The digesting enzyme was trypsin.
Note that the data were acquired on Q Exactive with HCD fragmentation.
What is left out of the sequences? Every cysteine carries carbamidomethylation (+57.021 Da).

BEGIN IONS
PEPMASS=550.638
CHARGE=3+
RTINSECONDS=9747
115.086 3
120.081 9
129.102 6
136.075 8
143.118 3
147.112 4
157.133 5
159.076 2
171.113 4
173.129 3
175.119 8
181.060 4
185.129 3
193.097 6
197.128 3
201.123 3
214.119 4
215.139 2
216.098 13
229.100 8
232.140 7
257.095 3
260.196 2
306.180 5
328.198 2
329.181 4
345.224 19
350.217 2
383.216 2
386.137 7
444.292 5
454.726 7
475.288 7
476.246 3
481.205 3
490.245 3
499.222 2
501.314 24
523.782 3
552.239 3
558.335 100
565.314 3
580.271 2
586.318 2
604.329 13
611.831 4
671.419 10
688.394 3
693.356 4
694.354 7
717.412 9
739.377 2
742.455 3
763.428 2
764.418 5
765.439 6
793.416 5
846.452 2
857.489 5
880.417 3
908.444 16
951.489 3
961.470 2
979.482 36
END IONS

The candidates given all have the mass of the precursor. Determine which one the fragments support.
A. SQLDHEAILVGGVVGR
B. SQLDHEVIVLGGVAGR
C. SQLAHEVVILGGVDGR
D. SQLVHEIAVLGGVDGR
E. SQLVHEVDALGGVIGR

Choice E (SQLVHEVDALGGVIGR). The matched b and y ions number 4 for A, 4 for B, 4 for C, 7 for D and 19 for E.

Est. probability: 99%
Peak annotations:
m/z 558.335: y6
m/z 979.482: b9
m/z 501.314: y5
m/z 345.224: y3
m/z 908.444: b8
m/z 216.098: b2
m/z 671.419: y7
m/z 175.119: y1
m/z 694.354: b6
m/z 232.140: y2
m/z 454.726: b8 2+
m/z 444.292: y4
m/z 793.416: b7
m/z 857.489: y9
m/z 157.133: internal AL-CO
m/z 611.831: y12 2+
m/z 329.181: b3
m/z 214.119: internal GGV
m/z 171.113: internal LG
m/z 185.129: internal AL
m/z 490.245: b9 2+
m/z 742.455: y8
m/z 143.118: internal LG-CO
m/z 565.314: b5
m/z 481.205: internal HEVD
m/z 951.489: a9
m/z 328.198: y3-NH3
m/z 350.217: internal LVH
m/z 961.470: b9-H2O